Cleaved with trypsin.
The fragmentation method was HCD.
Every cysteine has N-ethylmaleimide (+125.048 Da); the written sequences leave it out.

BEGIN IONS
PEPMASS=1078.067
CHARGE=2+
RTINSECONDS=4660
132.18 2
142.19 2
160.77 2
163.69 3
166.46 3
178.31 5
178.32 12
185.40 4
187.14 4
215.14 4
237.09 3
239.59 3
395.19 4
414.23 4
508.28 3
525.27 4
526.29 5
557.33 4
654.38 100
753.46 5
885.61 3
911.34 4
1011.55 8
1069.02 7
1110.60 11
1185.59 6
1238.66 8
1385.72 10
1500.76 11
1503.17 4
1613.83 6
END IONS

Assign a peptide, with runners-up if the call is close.
TLAQQLDFQVEEVPPAELK, 0.99

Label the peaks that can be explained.
187.14: a2, 215.14: b2, 395.19: PPAE internal, 414.23: b4, 508.28: PPAEL internal, 525.27: b5-NH3, 557.33: y5, 654.38: y6, 753.46: y7, 1011.55: y9, 1110.60: y10, 1238.66: y11, 1385.72: y12, 1500.76: y13, 1613.83: y14

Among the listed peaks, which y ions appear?
y5, y6, y7, y9, y10, y11, y12, y13 and y14.

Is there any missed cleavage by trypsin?
None.

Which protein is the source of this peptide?
methionyl-tRNA formyltransferase (RHTO0S_13e05534g, A0A061BJC3, Rhodotorula toruloides), residues 101 to 119 (other genes whose proteins hold it: 1).